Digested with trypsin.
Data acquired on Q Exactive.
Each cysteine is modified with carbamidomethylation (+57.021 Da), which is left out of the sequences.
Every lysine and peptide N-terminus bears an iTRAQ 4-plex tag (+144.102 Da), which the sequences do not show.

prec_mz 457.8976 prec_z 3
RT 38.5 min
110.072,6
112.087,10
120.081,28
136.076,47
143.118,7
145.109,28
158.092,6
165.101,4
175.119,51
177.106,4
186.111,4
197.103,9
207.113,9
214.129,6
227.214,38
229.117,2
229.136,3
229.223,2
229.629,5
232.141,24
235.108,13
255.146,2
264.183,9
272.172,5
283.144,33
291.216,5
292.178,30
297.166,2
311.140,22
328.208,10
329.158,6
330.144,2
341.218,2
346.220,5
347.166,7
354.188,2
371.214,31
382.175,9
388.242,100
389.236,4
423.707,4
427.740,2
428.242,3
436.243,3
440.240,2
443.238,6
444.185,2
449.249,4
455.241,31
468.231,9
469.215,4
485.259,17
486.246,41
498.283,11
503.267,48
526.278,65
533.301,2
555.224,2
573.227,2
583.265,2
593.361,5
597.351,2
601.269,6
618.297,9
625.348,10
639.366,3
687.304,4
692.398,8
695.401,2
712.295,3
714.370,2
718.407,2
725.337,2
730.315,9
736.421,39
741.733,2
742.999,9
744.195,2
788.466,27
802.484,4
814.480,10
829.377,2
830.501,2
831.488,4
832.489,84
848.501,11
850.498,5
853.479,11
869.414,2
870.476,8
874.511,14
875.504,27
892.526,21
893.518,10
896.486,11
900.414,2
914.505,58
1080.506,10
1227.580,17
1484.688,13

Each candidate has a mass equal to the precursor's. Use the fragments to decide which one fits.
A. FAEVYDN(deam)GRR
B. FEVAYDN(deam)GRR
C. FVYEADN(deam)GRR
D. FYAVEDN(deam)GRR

D, peptide FYAVEDN(deam)GRR.

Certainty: 0.99
Peaks accounted for: 112.087 = imm. R-NH3, 120.081 = imm. F, 136.076 = imm. Y, 145.109 = intact tag, 158.092 = y(1)-NH3, 175.119 = y(1), 186.111 = y(3)-NH3++, 207.113 = int. YA-CO, 214.129 = int. GR, 229.117 = int. VE, 235.108 = int. YA, 264.183 = a(1), 292.178 = b(1), 329.158 = int. N(deam)GR, 371.214 = y(3)-NH3, 388.242 = y(3), 423.707 = y(7)++, 444.185 = int. DN(deam)GR, 455.241 = b(2), 485.259 = y(4)-H2O, 486.246 = y(4)-NH3, 498.283 = a(3), 503.267 = y(4), 526.278 = b(3), 597.351 = a(4), 601.269 = y(5)-NH3, 618.297 = y(5), 625.348 = b(4), 730.315 = y(6)-NH3, 829.377 = y(7)-NH3, 869.414 = b(6), 900.414 = y(8)-NH3, 1080.506 = y(9)